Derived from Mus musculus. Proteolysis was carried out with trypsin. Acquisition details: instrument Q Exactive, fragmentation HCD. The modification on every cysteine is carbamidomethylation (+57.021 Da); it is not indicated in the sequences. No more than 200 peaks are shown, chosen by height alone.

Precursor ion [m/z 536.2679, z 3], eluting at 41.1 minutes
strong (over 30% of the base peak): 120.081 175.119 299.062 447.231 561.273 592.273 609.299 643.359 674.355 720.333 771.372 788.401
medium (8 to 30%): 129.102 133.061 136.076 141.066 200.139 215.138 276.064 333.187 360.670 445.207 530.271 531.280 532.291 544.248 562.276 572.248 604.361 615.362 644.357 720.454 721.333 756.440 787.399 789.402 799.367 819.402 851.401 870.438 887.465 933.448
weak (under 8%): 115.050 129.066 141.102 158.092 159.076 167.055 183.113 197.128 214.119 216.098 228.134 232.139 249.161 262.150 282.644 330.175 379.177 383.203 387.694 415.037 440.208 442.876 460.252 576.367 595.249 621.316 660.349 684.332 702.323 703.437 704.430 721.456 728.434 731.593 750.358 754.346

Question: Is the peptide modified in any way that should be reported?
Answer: Yes. On the peptide: a diglycine remnant of ubiquitin on K1.

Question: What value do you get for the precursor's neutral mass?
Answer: Computed: 1605.782 Da. Method: (m/z − 1.00728) × 3.

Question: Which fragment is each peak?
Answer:
120.081 imm(F)
141.066 int AS-H2O
158.092 y1-NH3
159.076 int AS
175.119 y1
200.139 int QV-CO
214.119 int VN
228.134 int QV
262.150 y2
330.175 b2
333.187 y3
360.670 b5++
445.207 b3
447.231 y4
530.271 precursor-H2O+++
544.248 y5-NH3
561.273 y5
562.276 y5 isotope
592.273 b4
674.355 y6
702.323 b5-H2O
720.333 b5
721.333 b5 isotope
771.372 y7-NH3
788.401 y7
789.402 y7 isotope
819.402 b6
870.438 y8-NH3
887.465 y8
933.448 b7

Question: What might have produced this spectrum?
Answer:
* K[GG]SDFQVNLNNASR: very high

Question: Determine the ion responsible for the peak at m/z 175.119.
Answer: Peak m/z 175.119 -> y1: the last residue (R), charge 1+.

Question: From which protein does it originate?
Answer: Catenin delta-1 (Ctnnd1, P30999), residues 846 to 858.

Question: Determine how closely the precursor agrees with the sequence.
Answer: The calculated m/z is 536.2693, so the error is -2.5 ppm.

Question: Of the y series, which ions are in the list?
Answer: y1, y2, y3, y4, y5, y6, y7 and y8.